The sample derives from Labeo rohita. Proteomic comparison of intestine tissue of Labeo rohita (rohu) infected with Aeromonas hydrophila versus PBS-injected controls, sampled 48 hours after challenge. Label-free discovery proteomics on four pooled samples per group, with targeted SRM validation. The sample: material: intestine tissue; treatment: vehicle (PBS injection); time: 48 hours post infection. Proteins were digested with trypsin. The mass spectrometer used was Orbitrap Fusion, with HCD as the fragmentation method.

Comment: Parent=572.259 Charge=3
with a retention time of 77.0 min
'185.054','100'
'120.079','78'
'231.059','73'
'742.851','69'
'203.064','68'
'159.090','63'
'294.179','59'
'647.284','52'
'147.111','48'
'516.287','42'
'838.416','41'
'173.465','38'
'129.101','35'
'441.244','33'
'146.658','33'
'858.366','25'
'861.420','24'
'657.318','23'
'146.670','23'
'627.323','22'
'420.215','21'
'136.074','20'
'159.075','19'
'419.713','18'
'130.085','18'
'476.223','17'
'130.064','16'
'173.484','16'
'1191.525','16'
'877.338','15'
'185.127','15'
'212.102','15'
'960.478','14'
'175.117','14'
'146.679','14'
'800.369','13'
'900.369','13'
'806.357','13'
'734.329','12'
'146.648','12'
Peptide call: DDGNFRGDPNWFFK
Conf.: very high, 99%
Runners-up: none
Formula: C79H103N21O23; Bonds covered: 8 of 13; Observed mass: 1713.755 Da; Stretches of unproven order: G3-N4, F5-D8, P9-N10
What each peak is: 120.079 -> imm. F, 129.101 -> y1-H2O, 130.085 -> y1-NH3, 147.111 -> y1, 159.090 -> imm. W, 203.064 -> a2, 212.102 -> int. PN, 231.059 -> b2, 294.179 -> y2, 419.713 -> y6++, 441.244 -> y3, 476.223 -> int. FRGD, 627.323 -> y4, 657.318 -> y10++, 742.851 -> y12++, 800.369 -> y13++, 838.416 -> y6, 877.338 -> b8